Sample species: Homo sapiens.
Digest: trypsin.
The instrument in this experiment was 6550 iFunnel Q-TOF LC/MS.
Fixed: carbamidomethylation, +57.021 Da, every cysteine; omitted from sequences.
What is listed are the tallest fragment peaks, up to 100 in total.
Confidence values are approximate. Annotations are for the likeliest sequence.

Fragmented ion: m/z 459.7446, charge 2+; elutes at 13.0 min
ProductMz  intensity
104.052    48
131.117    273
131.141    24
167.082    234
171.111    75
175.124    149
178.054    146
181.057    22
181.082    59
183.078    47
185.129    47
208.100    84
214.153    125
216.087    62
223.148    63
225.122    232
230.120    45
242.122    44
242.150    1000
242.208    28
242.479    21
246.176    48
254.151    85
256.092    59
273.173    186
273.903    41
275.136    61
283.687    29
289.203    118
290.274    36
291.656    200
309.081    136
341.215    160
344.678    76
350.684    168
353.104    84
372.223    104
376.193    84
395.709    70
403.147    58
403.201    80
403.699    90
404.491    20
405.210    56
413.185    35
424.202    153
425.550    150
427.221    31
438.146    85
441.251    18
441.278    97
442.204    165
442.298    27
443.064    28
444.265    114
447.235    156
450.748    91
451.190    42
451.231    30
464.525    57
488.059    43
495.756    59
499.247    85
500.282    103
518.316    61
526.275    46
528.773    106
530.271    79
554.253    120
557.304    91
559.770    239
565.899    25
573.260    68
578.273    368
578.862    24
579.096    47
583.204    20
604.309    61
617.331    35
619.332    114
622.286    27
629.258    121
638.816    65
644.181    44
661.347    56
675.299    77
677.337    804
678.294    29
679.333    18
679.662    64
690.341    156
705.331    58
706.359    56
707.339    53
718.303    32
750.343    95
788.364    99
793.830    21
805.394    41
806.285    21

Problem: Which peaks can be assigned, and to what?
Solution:
- 376.193: y3 +NSR
- 447.235: y4 +A
- 578.273: y5 +M
- 677.337: y6 +V
- 805.394: y7 +Q
- 403.201: y7^2+
- 242.150: b2 +LQ
- 341.215: b3 +V
- 788.364: y7-NH3
- 225.122: b2-NH3
- 526.275: b5-NH3
- 214.153: a2
- 451.231: precursor-NH3^2+
- 104.052: immonium M

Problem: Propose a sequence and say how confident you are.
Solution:
1) LQVMANSR (confident, 99%)

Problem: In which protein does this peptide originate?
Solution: Lysine--tRNA ligase (KARS1, Q15046), residues 154 to 161.

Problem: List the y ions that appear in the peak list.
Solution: y3, y4, y5, y6 and y7.

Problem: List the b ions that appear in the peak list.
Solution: b2 and b3.

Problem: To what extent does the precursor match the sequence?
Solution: Theoretical m/z = 459.7449, thus error = -0.7 ppm.